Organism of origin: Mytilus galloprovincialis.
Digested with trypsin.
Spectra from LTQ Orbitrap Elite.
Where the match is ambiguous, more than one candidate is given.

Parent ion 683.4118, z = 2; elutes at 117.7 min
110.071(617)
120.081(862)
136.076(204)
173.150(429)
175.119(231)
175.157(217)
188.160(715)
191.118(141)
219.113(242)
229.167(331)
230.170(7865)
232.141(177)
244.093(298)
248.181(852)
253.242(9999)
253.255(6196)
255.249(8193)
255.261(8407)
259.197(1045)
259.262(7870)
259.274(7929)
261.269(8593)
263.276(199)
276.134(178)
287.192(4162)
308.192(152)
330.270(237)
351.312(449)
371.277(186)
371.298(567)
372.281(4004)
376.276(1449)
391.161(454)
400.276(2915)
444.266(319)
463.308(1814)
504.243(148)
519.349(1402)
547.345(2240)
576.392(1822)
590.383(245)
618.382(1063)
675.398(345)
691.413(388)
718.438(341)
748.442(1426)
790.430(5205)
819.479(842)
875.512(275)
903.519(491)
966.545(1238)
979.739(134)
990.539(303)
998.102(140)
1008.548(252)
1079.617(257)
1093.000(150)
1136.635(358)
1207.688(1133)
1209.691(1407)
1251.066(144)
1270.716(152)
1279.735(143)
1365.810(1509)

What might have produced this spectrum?
[+229.1629]-GIFAGDISK[+229.1629]
Chance of being right: 99%

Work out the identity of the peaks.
[(230.170, "intact tag"), (790.430, "b6"), (287.192, "b1"), (372.281, "a2"), (400.276, "b2"), (547.345, "b3"), (576.392, "y3"), (463.308, "y2"), (1365.810, "parent"), (376.276, "y1"), (748.442, "y5"), (519.349, "a3"), (966.545, "y7"), (618.382, "b4"), (259.197, "a1"), (120.081, "Imm-F"), (819.479, "y6"), (903.519, "b7"), (391.161, "internal FAGD"), (691.413, "y4"), (675.398, "b5"), (990.539, "b8"), (244.093, "internal AGD"), (590.383, "a4"), (276.134, "internal FAG")]